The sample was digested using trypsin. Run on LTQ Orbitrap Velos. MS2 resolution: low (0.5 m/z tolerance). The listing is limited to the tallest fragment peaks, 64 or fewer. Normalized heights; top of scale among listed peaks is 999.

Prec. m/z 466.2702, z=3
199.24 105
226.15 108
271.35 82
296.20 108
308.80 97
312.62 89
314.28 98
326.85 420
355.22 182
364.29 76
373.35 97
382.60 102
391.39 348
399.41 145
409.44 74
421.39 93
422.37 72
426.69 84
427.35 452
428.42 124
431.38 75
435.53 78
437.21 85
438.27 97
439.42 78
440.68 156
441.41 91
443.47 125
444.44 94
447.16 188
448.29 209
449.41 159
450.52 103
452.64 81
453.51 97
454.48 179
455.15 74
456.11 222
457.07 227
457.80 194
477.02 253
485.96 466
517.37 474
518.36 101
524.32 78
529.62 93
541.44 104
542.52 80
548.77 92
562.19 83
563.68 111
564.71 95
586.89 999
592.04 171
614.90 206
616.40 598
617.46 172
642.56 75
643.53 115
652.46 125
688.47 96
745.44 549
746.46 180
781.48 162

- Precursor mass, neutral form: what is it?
  Subtract 1.00728 from the m/z and multiply the result by 3: 1395.789 Da.

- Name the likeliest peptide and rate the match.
  ITVLPQEVDALAK
Posterior probability: 99%
Next best: none found

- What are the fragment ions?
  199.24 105 unassigned
226.15 108 unassigned
271.35 82 unassigned
296.20 108 b3-H2O
308.80 97 y6²⁺
312.62 89 unassigned
314.28 98 b3
326.85 420 b6²⁺
355.22 182 unassigned
364.29 76 y7-H2O²⁺
373.35 97 y7²⁺
382.60 102 unassigned
391.39 348 b7²⁺
399.41 145 unassigned
409.44 74 b4-H2O
421.39 93 unassigned
422.37 72 unassigned
426.69 84 unassigned
427.35 452 b4
428.42 124 b4+i
431.38 75 unassigned
435.53 78 unassigned
437.21 85 y8²⁺
438.27 97 unassigned
439.42 78 unassigned
440.68 156 unassigned
441.41 91 unassigned
443.47 125 unassigned
444.44 94 unassigned
447.16 188 unassigned
448.29 209 unassigned
449.41 159 unassigned
450.52 103 unassigned
452.64 81 unassigned
453.51 97 unassigned
454.48 179 unassigned
455.15 74 unassigned
456.11 222 unassigned
457.07 227 unassigned
457.80 194 unassigned
477.02 253 unassigned
485.96 466 y9²⁺
517.37 474 y5
518.36 101 y5+i
524.32 78 b5
529.62 93 unassigned
541.44 104 unassigned
542.52 80 unassigned
548.77 92 unassigned
562.19 83 unassigned
563.68 111 unassigned
564.71 95 unassigned
586.89 999 unassigned
592.04 171 y11²⁺
614.90 206 unassigned
616.40 598 y6
617.46 172 y6+i
642.56 75 y12²⁺
643.53 115 unassigned
652.46 125 b6
688.47 96 unassigned
745.44 549 y7
746.46 180 y7+i
781.48 162 b7